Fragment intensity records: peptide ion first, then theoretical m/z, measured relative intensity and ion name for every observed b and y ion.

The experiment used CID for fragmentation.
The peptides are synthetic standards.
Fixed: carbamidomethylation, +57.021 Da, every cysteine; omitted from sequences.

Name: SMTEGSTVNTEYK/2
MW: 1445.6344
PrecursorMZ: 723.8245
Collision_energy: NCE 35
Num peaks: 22
219.080 11 b2
310.176 17 y2
320.127 11 b3
439.219 9 y3
449.170 14 b4
506.192 3 b5
540.266 14 y4
593.224 6 b6
614.788 11 y11^2+
654.309 57 y5
694.271 6 b7
753.378 26 y6
793.340 11 b8
854.425 29 y7
907.383 6 b9
941.457 23 y8
998.479 97 y9
1008.430 6 b10
1127.521 34 y10
1137.473 11 b11
1228.569 100 y11
1300.536 11 b12

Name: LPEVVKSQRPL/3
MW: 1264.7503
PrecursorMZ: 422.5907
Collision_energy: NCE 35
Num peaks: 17
211.144 3 b2
257.161 6 y4^2+
300.677 7 y5^2+
340.187 2 b3
364.724 2 y6^2+
377.229 2 b7^2+
385.256 100 y3
414.259 2 y7^2+
463.793 5 y8^2+
513.314 6 y4
519.309 4 b9^2+
528.314 20 y9^2+
538.324 2 b5
567.835 3 b10^2+
576.840 34 y10^2+
600.346 4 y5
666.419 5 b6

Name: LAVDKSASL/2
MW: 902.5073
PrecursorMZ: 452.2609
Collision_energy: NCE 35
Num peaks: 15
185.128 36 b2
219.134 5 y2
284.197 6 b3
360.200 16 y7^2+
377.203 2 y4
386.714 1 b8^2+
395.719 1 y8^2+
399.224 3 b4
505.298 5 y5
527.319 1 b5
620.325 30 y6
685.388 6 b7
719.393 100 y7
772.420 9 b8
790.430 10 y8

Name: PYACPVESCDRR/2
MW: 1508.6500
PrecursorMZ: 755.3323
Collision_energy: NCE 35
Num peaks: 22
261.123 16 b2
331.220 74 y2
332.160 29 b3
411.680 3 y6^2+
446.247 1 y3
492.191 29 b4
509.740 12 y8^2+
589.244 14 b5
606.278 1 y4
625.274 29 y10^2+
688.312 26 b6
693.310 27 y5
706.806 13 y11^2+
817.355 30 b7
822.352 4 y6
904.387 5 b8
921.421 1 y7
1018.473 12 y8
1064.418 3 b9
1178.504 3 y9
1179.445 100 b10
1335.546 17 b11

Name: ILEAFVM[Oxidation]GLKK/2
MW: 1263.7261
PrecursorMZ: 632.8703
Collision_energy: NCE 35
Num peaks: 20
227.175 32 b2
275.208 8 y2
356.218 24 b3
427.255 12 b4
445.313 24 y4
455.265 32 y8^2+
519.786 68 y9^2+
574.324 12 b5
576.328 92 y10^2+
592.349 36 y5
673.392 12 b6
691.417 40 y6
820.427 8 b7
838.486 60 y7
877.449 4 b8
909.523 72 y8
990.533 20 b9
1038.565 100 y9
1118.628 8 b10
1151.649 4 y10

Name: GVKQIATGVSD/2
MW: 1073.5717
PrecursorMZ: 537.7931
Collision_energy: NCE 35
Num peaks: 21
221.077 54 y2
285.192 3 b3
320.145 4 y3
377.167 25 y4
378.224 5 b8^2+
413.251 20 b4
427.758 17 b9^2+
459.748 9 y9^2+
471.274 56 b10^2+
478.214 61 y5
509.282 19 y10^2+
526.335 59 b5
549.251 47 y6
597.372 58 b6
662.336 9 y7
698.420 61 b7
755.441 11 b8
790.394 17 y8
854.509 100 b9
918.489 13 y9
941.541 2 b10

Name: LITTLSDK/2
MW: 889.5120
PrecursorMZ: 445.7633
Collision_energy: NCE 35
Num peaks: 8
227.175 26 b2
328.223 3 b3
349.172 3 y3
462.256 2 y4
542.355 1 b5
563.304 6 y5
664.351 100 y6
777.435 2 y7

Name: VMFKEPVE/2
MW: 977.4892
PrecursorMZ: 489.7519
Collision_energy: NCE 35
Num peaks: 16
148.060 3 y1
231.116 26 b2
247.129 4 y2
344.182 2 y3
366.691 10 b6^2+
374.697 1 y6^2+
378.185 3 b3
416.225 9 b7^2+
440.218 4 y7^2+
473.224 3 y4
601.319 7 y5
635.322 2 b5
732.375 11 b6
748.388 100 y6
831.443 17 b7
879.428 3 y7

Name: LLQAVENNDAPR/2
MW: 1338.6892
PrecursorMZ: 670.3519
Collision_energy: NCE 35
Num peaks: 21
227.175 4 b2
272.172 42 y2
343.209 19 y3
355.234 16 b3
426.271 18 b4
458.236 12 y4
525.340 43 b5
557.268 58 y10^2+
572.279 9 y5
613.810 5 y11^2+
654.382 17 b6
686.322 32 y6
768.425 4 b7
815.364 100 y7
882.468 4 b8
914.433 38 y8
985.470 48 y9
997.495 18 b9
1068.532 41 b10
1113.528 11 y10
1165.585 2 b11

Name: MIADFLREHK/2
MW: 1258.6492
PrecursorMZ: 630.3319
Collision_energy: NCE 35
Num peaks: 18
245.132 28 b2
284.172 22 y2
316.169 11 b3
415.238 17 y6^2+
431.196 33 b4
472.751 11 y7^2+
508.270 67 y8^2+
557.279 67 b9^2+
564.812 17 y9^2+
569.315 28 y4
578.264 11 b5
682.399 28 y5
829.468 72 y6
847.449 22 b7
944.495 33 y7
976.492 100 b8
1015.532 72 y8
1113.551 94 b9

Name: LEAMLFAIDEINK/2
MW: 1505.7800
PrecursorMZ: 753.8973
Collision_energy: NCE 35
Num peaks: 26
243.134 9 b2
261.156 9 y2
314.171 16 b3
374.240 7 y3
401.719 2 y7^2+
445.212 12 b4
503.282 16 y4
531.795 4 y9^2+
558.296 24 b5
597.315 3 y10^2+
618.309 61 y5
632.834 12 y11^2+
697.355 12 y12^2+
705.364 41 b6
731.393 61 y6
776.401 28 b7
802.430 91 y7
889.485 38 b8
949.499 100 y8
1004.512 15 b9
1062.583 45 y9
1133.555 11 b10
1193.623 12 y10
1246.639 14 b11
1264.661 30 y11
1360.682 14 b12

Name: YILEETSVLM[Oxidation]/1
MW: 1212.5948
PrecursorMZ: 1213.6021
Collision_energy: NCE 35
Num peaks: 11
465.238 2 y4
519.281 4 b4
566.285 11 y5
648.324 9 b5
695.328 7 y6
749.372 17 b6
824.371 9 y7
836.404 15 b7
935.472 100 b8
937.455 11 y8
1048.556 63 b9

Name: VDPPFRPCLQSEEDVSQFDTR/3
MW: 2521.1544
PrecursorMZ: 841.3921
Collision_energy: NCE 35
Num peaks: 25
276.167 18 y2
538.262 27 y4
649.322 18 b11^2+
666.321 27 y5
712.378 18 b6
713.843 9 b12^2+
720.815 9 y12^2+
753.353 91 y6
777.358 18 y13^2+
778.364 36 b13^2+
809.430 36 b7
852.421 18 y7
885.412 100 b15^2+
905.899 9 y15^2+
928.928 18 b16^2+
967.448 27 y8
983.950 18 y16^2+
992.957 27 b17^2+
1057.484 9 y17^2+
1066.491 18 b18^2+
1096.491 27 y9
1106.010 45 y18^2+
1124.005 36 b19^2+
1154.537 91 y19^2+
1312.565 9 y11

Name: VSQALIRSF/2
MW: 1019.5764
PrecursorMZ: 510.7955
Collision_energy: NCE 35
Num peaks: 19
166.086 8 y1
187.108 4 b2
253.118 30 y2
315.166 9 b3
384.740 6 b7^2+
386.203 22 b4
409.219 100 y3
417.745 39 y7^2+
428.256 15 b8^2+
461.261 11 y8^2+
499.287 38 b5
522.303 75 y4
612.372 24 b6
635.388 44 y5
706.425 40 y6
768.473 41 b7
834.483 10 y7
855.505 14 b8
921.515 5 y8